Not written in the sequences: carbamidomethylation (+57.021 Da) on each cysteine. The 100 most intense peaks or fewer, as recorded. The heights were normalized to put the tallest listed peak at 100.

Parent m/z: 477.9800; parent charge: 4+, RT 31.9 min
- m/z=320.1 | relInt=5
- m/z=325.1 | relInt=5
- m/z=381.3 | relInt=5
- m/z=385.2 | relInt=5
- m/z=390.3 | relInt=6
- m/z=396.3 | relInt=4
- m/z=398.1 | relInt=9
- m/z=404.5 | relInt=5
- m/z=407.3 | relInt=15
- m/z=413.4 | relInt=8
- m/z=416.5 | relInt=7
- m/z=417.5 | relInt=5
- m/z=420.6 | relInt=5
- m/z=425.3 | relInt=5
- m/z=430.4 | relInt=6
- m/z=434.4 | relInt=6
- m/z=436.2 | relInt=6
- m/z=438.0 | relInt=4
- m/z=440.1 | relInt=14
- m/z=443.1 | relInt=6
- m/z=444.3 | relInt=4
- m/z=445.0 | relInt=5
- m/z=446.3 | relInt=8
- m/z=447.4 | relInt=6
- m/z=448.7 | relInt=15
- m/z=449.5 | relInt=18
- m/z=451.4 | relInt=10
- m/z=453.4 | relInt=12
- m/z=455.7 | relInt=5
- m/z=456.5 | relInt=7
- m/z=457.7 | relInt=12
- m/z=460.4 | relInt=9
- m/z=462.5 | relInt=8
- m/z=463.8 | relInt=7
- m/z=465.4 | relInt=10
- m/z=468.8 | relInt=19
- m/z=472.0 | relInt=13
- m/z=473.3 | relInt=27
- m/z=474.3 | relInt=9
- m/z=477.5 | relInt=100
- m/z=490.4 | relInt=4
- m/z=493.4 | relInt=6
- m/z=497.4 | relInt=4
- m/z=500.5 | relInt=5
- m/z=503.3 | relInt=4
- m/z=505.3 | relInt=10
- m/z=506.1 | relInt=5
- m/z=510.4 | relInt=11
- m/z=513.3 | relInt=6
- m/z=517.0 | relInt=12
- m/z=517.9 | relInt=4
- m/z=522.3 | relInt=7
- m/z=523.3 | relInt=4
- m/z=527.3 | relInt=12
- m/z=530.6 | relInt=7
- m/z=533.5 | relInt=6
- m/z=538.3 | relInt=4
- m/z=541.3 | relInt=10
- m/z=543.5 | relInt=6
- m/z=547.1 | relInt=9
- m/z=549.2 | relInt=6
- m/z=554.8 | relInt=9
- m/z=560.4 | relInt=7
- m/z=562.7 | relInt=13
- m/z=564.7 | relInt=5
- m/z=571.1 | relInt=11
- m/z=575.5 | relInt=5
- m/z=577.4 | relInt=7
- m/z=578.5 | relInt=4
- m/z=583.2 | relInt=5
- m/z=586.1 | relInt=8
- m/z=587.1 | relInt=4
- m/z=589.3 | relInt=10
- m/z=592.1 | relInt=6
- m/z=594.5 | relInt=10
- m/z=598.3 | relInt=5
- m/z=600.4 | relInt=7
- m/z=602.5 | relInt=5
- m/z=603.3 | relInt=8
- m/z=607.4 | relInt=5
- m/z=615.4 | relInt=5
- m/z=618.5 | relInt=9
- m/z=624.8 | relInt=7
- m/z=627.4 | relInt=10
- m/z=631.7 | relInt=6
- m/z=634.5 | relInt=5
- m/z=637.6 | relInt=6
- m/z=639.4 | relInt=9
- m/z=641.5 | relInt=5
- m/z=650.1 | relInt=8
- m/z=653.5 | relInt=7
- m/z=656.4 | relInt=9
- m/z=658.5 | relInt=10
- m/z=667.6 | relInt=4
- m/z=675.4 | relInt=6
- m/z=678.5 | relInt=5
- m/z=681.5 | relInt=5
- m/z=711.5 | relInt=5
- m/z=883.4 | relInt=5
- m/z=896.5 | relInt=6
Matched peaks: y4 = 440.1; y5 +H = 577.4; y6 +T = 678.5; y8 2+ +AM(+15.99) = 448.7; y9 2+ +I = 505.3; y10 2+ +D = 562.7; y11 2+ +E = 627.4; y16 3+ = 594.5; b5 = 527.3; b6 +E = 656.4; a3 = 385.2
Best hit: QRQGGEEDIAM(+15.99)THGHKV - confident
Theoretical neutral mass: 1907.8908 Da | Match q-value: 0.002 | Observed mass: 1907.891 Da | Order not fixed by the main ion series: R2-G5, A10-M11, G14-V17

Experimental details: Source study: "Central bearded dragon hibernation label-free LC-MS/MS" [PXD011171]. The sample was taken from Pogona vitticeps. Proteolysis was carried out with trypsin. MS/MS acquired on Orbitrap Fusion Lumos. The fragment scans are low resolution (about ±0.5 m/z).